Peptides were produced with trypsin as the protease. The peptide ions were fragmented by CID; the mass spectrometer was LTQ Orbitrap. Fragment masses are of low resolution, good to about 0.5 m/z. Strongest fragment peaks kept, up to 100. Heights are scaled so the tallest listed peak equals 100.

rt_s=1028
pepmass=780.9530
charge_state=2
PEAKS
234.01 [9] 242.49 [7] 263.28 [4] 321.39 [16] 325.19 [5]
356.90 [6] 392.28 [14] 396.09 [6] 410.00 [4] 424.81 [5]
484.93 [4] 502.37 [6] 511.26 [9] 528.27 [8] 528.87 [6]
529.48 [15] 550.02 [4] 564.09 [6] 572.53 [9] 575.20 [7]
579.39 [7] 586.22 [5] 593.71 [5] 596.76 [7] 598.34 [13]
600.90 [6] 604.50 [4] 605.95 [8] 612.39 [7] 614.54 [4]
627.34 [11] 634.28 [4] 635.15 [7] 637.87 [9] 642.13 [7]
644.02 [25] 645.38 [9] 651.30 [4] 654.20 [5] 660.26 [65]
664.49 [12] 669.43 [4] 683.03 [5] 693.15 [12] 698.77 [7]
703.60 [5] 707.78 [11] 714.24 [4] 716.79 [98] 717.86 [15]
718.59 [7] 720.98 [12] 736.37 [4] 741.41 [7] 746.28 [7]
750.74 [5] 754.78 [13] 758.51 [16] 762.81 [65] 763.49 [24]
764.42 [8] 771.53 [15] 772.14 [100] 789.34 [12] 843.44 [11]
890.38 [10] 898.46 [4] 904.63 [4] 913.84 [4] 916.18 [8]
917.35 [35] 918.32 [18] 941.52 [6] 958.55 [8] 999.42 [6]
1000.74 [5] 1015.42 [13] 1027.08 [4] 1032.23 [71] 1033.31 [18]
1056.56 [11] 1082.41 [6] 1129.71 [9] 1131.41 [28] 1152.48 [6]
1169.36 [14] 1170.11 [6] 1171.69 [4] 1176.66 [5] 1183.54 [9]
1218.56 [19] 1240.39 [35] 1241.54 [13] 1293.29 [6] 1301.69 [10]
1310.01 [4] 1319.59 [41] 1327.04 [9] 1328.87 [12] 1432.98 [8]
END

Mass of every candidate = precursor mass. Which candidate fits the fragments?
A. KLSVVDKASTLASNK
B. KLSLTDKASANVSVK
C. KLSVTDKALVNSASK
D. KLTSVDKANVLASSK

Select D (KLTSVDKANVLASSK).

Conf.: 99%
What each peak is: y2 at 234.01 | y8 at 789.34 | y9 at 917.35 | y10 at 1032.23 | y11 at 1131.41 | y12 at 1218.56 | y13 at 1319.59 | y13++ at 660.26 | y14++ at 716.79 | b6 at 644.02 | b8 at 843.44 | b10 at 1056.56 | b11 at 1169.36 | b12 at 1240.39 | y6-H2O at 586.22 | y10-NH3 at 1015.42 | b3-H2O at 325.19 | b5-H2O at 511.26 | b11-NH3 at 1152.48 | b14++ or y14-H2O++ at 707.78 | y9 M+1 at 918.32 | y10 M+1 at 1033.31 | b12 M+1 at 1241.54